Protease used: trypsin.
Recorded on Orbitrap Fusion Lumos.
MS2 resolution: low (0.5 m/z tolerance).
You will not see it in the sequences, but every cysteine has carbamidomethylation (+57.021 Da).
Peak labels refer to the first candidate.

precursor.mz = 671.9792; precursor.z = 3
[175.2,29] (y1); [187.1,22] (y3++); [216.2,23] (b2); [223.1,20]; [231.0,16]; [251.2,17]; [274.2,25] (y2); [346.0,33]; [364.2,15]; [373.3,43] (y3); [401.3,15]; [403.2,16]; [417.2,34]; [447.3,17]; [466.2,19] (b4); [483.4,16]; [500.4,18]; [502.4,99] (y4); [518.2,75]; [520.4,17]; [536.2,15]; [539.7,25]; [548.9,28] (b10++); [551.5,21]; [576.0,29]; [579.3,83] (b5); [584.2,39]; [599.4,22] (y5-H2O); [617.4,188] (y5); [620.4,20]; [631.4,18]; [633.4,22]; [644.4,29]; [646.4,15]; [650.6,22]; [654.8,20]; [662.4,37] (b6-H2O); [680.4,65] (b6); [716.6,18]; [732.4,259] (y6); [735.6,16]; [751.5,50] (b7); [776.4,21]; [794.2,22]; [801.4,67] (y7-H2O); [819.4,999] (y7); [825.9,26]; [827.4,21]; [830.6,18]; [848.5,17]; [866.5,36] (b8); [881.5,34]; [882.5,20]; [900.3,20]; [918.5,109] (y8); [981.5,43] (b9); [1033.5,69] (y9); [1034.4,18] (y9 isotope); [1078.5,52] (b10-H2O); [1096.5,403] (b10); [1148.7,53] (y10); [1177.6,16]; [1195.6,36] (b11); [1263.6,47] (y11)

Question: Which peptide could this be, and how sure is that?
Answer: SKSYLTADDDVSDDEVVR
How sure: 99%

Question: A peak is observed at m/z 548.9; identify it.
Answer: m/z 548.9 represents b10++, namely the first 10 residues (SKSYLTADDD), charge 2+.

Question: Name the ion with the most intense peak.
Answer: The signal at m/z 819.4 corresponds to y7, namely the last 7 residues (SDDEVVR), charge 1+.